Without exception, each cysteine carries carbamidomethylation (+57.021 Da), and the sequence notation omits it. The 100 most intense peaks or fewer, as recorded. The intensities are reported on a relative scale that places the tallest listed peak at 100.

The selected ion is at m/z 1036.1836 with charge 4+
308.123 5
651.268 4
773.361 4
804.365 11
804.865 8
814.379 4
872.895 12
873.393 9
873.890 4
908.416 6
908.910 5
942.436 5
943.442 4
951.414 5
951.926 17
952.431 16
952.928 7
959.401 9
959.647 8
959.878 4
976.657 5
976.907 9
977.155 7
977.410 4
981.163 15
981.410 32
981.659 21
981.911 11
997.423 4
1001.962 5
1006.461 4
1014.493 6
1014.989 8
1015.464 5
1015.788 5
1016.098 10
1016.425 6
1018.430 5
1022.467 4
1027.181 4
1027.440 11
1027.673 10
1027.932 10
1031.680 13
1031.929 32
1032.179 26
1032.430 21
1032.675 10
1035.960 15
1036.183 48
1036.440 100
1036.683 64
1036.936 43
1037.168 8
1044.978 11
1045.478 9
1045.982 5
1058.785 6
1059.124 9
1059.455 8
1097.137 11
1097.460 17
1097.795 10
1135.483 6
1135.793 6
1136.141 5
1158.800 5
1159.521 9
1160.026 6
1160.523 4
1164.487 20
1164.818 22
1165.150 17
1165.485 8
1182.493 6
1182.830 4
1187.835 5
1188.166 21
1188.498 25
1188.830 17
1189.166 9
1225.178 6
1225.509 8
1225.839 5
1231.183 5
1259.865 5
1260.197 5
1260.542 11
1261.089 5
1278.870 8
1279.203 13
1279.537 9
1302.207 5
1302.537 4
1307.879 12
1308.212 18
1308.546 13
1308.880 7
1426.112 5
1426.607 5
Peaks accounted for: y7 (814.379), y8 +Q (942.436), y15++ (804.365), y16++ +H (872.895), y17++ +A (908.416), y18++ +S (951.926), y20++ +SV (1044.978), y22++ +TQ (1159.521), y22+++ (773.361), y27++ (1426.112), y30+++ +EGH (1058.785), y34+++ (1187.835), b3 +GYS (308.123), b7 (651.268), prec-NH3++++ (1031.680), y15++ M+1 (804.865), y16++ M+1 (873.393), y16++ M+2 (873.890), y17++ M+1 (908.910), y8 M+1 (943.442), y18++ M+1 (952.431), y18++ M+2 (952.928), prec-NH3++++ M+1 (1031.929), prec-NH3++++ M+2 (1032.179), prec-NH3++++ M+3 (1032.430), y20++ M+1 (1045.478), y20++ M+2 (1045.982), y30+++ M+1 (1059.124), y30+++ M+2 (1059.455), y22++ M+1 (1160.026), y22++ M+2 (1160.523), y34+++ M+1 (1188.166), y34+++ M+2 (1188.498), y34+++ M+3 (1188.830), y27++ M+1 (1426.607)
Peptide call: GYSGSQASDNEGHSEDSDTQSVSAHGQAGSHQQSHQESAR via the M+1 peak
Probability correct: 60%
Close rivals: GYSGSQASDN(deam)EGHSEDSDTQSVSAHGQAGSHQQSHQESAR, 25%
Protein: Filaggrin (FLG, P20930); Organism: Homo sapiens

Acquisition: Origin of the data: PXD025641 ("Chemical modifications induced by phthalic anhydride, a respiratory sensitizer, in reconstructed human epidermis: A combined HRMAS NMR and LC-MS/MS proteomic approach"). The analysed material came from Homo sapiens. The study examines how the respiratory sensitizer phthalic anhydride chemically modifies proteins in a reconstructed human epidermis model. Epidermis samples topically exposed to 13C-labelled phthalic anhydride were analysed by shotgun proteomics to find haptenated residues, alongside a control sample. Recorded for this sample: material: reconstructed human epidermis. Enzyme: trypsin. The mass spectrometer was Q Exactive HF.